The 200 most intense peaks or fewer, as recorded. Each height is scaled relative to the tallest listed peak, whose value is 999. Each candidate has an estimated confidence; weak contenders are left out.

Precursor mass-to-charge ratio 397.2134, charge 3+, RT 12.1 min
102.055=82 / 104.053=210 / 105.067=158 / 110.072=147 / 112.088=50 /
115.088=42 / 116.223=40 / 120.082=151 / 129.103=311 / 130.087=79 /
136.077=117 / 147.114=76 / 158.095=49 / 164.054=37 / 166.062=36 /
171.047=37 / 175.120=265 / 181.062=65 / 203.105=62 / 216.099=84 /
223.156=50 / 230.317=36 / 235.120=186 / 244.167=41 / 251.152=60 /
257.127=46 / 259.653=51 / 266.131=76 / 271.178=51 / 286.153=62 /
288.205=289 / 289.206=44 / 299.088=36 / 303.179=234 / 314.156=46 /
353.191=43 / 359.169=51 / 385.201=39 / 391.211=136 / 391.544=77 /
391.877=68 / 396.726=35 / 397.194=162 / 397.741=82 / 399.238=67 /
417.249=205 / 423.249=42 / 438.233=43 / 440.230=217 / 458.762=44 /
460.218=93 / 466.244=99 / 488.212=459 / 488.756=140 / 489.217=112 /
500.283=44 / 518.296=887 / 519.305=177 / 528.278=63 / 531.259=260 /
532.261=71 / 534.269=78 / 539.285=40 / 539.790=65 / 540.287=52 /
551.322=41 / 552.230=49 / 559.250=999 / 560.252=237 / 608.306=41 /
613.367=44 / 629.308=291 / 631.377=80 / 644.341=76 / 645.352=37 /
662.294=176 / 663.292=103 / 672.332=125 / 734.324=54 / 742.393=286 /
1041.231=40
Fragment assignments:
| m/z | ion |
|---|---|
| 102.055 | imm E |
| 112.088 | imm R-NH3 |
| 158.095 | y1-NH3 |
| 175.120 | y1 |
| 259.653 | y4++ |
| 271.178 | y2-NH3 |
| 288.205 | y2 |
| 289.206 | y2 iso1 |
| 359.169 | b3 |
| 391.211 | parent-H2O+++ |
| 391.544 | parent-H2O+++ iso1 |
| 391.877 | parent-H2O+++ iso2 |
| 399.238 | y3-H2O |
| 417.249 | y3 |
| 460.218 | a4 |
| 488.212 | b4 |
| 489.217 | b4 iso1 |
| 500.283 | y4-H2O |
| 518.296 | y4 |
| 559.250 | b5 |
| 560.252 | b5 iso1 |
| 613.367 | y5-H2O |
| 631.377 | y5 |
| 644.341 | a6 |
| 672.332 | b6 |
Interpretation: SRDEAITELR
Confidence: very high, 99%
Modified residues: none; Elemental formula: C48H84N16O19; Theoretical neutral mass: 1188.6099 Da; Share of listed intensity explained: 46%; Backbone bonds with an ion: 7 of 9; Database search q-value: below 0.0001; Source protein: Cyclic di-GMP phosphodiesterase response regulator RpfG (DEACI_0149, A0A8S0VVH9); Position in protein: 381-390; Organism: Acididesulfobacillus acetoxydans; Precursor neutral mass: 1188.618 Da; Residues the ladder does not order: S1-D3

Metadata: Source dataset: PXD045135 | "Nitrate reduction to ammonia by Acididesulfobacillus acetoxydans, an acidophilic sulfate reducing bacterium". Taxonomy: Acididesulfobacillus acetoxydans. Acididesulfobacillus acetoxydans, an acidophilic sulfate reducer, was grown with nitrate or sulfate as electron acceptor to find enzymes of dissimilatory nitrate reduction to ammonium. Comparative proteomics of four biological replicates per condition was performed. Cleaved with trypsin. Acquisition details: instrument Orbitrap Exploris 480, fragmentation HCD.